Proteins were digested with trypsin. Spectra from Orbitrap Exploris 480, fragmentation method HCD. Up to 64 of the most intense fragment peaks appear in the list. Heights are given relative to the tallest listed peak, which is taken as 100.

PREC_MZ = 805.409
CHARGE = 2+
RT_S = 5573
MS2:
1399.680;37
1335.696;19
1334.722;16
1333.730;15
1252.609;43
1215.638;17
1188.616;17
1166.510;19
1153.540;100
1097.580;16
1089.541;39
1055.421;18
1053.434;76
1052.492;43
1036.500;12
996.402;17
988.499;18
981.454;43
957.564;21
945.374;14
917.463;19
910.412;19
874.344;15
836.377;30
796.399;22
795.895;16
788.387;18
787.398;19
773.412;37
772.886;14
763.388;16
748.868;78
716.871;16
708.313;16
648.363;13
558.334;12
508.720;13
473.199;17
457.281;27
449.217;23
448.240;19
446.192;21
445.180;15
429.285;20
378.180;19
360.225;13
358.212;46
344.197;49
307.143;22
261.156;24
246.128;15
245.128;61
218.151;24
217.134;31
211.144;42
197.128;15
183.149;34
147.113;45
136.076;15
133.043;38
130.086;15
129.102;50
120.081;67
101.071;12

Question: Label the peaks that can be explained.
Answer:
m/z 120.081: Imm-F
m/z 129.102: y(1)-H2O
m/z 130.086: y(1)-NH3
m/z 147.113: y(1)
m/z 183.149: a(2)
m/z 211.144: b(2)
m/z 217.134: int. PF-CO
m/z 218.151: y(2)
m/z 245.128: int. PF
m/z 344.197: int. PFV
m/z 358.212: b(3)
m/z 429.285: a(4)
m/z 448.240: y(4)
m/z 457.281: b(4)
m/z 558.334: b(5)
m/z 716.871: y(14)-CH4SO++
m/z 748.868: y(14)++
m/z 763.388: y(7)
m/z 773.412: precursor-CH4SO++
m/z 796.399: precursor-H2O++
m/z 910.412: y(8)
m/z 917.463: y(9)-CH4SO
m/z 981.454: y(9)
m/z 988.499: y(10)-CH4SO
m/z 1052.492: y(10)
m/z 1089.541: y(11)-CH4SO
m/z 1153.540: y(11)
m/z 1188.616: y(12)-CH4SO
m/z 1252.609: y(12)
m/z 1399.680: y(13)

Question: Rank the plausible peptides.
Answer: IPFVTAAM(+15.99)DTVTEAK (secure)
Probable second peptide in the scan: QIADEAMDAAAC(+57.02)IGC(+57.02)GAC(+57.02)VAAC(+57.02)K, charge 3, m/z 805.01; its peaks: y(2) 307.143, y(3) 378.180, y(4) 449.217, y(6) 708.313, y(8) 836.377, y(9) 996.402, y(11) 1166.510